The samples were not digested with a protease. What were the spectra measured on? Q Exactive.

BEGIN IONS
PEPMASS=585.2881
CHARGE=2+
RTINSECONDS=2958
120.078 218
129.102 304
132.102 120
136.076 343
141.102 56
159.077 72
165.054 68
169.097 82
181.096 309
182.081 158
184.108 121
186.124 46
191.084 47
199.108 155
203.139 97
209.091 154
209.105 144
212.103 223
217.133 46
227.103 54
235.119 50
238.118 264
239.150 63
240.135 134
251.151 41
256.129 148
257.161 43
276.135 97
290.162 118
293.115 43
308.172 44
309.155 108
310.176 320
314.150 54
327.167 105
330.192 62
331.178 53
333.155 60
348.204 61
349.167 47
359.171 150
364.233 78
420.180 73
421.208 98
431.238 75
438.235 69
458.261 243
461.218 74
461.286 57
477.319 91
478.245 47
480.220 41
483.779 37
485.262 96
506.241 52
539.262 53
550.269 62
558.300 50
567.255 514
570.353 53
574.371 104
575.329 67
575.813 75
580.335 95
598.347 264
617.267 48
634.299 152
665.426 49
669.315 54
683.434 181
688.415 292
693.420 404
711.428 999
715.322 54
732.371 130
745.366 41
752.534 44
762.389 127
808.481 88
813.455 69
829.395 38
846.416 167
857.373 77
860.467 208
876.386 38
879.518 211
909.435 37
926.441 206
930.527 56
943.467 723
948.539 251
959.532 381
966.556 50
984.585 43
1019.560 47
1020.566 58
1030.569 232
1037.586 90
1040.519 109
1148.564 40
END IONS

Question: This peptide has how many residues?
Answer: Length: 9 residues.

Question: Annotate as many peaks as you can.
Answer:
ion	m/z
y1 +Y	182.081
y2 +K	310.176
y3 +Q	438.235
y5 +FF	732.371
y6 +N	846.416
y7 +P	943.467
y8 +P	1040.519
b2 +EP	227.103
y3-NH3	421.208
y6-NH3	829.395
y7-NH3	926.441
b2-H2O	209.091
b5-H2O	567.255
a2	199.108
PPN internal	309.155
PNF internal	359.171
PNFF internal	506.241
PNFFQ internal	634.299
PNFFQK internal	762.389
immonium Y	136.076

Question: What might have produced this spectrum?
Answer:
#1 EPPNFFQKY (0.99)
Likely interfering peptide: HPIHIIPASAI, charge 2, m/z 584.85; its peaks: y1 132.102, y2 203.139, b2 235.119, b3 348.204, y5 458.261, b4 485.262, b5 598.347, b6 711.428, b7 808.481, b8 879.518, b9 966.556, b10 1037.586